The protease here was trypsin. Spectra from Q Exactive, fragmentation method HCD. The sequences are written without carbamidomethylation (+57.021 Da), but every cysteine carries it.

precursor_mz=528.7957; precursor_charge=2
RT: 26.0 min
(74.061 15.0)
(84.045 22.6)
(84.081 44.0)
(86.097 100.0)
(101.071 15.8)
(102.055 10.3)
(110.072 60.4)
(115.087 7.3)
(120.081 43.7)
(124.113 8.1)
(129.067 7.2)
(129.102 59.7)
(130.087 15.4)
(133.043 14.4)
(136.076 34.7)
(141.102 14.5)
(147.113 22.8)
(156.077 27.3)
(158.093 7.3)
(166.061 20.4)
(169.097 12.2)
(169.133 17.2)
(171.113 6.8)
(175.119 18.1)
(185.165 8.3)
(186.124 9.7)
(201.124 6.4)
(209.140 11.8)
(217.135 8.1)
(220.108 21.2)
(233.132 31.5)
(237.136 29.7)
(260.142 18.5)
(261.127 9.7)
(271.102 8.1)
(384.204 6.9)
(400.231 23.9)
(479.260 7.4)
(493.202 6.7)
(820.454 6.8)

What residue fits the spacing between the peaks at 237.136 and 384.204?
Subtraction gives 147.068, which matches the residue mass of phenylalanine (F) (147.068).

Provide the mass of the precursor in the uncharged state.
Applying (m/z − 1.00728) × 2 yields 1055.577 Da.

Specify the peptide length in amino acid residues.
A total of 9 residues.

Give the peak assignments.
mz,ion
147.113,y1 +K
820.454,y7
479.260,y8²⁺ +H
237.136,b2 +VH
384.204,b3 +F
129.102,y1-H2O
130.087,y1-NH3
209.140,a2
84.045,imm. Q-NH3
84.081,imm. K-NH3
86.097,imm. L/I
101.071,imm. Q
110.072,imm. H
120.081,imm. F

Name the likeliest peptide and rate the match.
1) VHFLDAQVK | confident

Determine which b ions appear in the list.
b2 and b3.

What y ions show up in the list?
y1, y7 and y8.